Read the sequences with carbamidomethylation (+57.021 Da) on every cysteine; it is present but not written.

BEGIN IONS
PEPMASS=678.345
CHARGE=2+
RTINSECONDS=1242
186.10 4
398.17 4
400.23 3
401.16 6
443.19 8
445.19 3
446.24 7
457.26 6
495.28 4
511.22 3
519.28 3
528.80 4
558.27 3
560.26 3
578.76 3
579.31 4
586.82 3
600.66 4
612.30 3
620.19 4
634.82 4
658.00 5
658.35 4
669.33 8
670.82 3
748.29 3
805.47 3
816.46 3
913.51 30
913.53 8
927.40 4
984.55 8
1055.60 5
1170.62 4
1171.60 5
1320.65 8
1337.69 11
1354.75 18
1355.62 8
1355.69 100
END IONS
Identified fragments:
y4: 446.24
y7 +EKL: 816.46
y8 +P: 913.51
y8^2+: 457.26
y9 +A: 984.55
y11 +DA: 1170.62
b5: 443.19
prec: 1355.69
Likeliest peptide: GQDAAPEKLGVDR
Match confidence: confident
Also possible: nothing close
Calculated mass: 1354.6841 Da; Explained intensity: 52%; Bonds covered: 5 of 12; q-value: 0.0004

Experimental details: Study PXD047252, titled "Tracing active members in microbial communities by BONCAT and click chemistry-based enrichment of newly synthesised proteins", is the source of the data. Species in the dataset: Saccharomyces cerevisiae and Escherichia coli str. K-12 substr. W3110. Sample details: extract: newly synthesised protein eluate (amino acid-blocked streptavidin beads). Protease for the digest: trypsin. The measurements were made on Bruker Daltonics timsTOF series.